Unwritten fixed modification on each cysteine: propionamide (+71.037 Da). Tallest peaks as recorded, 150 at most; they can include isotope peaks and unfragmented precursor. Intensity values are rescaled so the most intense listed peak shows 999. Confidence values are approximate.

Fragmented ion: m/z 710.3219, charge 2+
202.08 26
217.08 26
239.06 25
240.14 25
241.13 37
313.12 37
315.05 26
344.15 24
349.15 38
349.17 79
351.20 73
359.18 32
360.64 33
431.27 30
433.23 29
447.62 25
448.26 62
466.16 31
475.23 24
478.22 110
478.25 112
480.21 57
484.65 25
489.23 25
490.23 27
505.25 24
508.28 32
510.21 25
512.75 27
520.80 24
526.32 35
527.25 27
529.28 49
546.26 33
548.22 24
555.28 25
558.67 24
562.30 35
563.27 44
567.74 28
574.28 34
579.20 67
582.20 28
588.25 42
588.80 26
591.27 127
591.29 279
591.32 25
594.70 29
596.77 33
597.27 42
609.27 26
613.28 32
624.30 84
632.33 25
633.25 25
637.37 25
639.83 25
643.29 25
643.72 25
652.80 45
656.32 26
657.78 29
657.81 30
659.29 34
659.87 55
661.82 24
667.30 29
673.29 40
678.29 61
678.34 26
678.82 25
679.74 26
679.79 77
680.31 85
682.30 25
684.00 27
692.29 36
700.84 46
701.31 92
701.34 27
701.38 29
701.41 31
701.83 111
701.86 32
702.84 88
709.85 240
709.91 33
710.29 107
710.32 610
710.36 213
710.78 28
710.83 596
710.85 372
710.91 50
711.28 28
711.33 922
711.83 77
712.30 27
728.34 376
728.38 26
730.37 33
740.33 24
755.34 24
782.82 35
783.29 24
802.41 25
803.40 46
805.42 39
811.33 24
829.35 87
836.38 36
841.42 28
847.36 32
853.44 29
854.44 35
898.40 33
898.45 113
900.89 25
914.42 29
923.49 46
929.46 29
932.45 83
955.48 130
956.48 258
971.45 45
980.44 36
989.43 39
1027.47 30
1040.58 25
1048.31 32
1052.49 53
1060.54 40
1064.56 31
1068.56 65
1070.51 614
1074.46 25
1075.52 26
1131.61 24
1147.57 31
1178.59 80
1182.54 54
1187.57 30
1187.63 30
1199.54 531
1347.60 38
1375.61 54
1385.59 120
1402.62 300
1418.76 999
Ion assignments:
1070.51  y9
710.32  prec²⁺
710.83  prec²⁺ M+1
1199.54  y10
728.34  y5
591.29  y4
955.48  y8
591.27  y10-H2O²⁺
898.45  y7
478.25  y8²⁺
478.22  y3
701.31  prec-H2O²⁺
829.35  b8
349.17  y2
579.20  b6
1182.54  y10-NH3
1052.49  y9-H2O
673.29  y11-NH3²⁺
692.29  b7
841.42  y6
527.25  y9-NH3²⁺
811.33  b8-H2O
Best hit: GYEDGGIHLECR [0.99]
PTMs: only the fixed ones | Formula: C59H90N18O21S | Precursor mass error: +3.1 ppm | Matched intensity: 35% | Cleavages seen: 9 of 11 | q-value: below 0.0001 | Order not shown by the fragments: G1-Y2, C11-R12

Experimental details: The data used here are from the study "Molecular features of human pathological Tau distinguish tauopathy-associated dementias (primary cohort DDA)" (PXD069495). The material is from Homo sapiens. Proteins were proteolysed with trypsin. For these measurements the instrument was timsTOF Pro.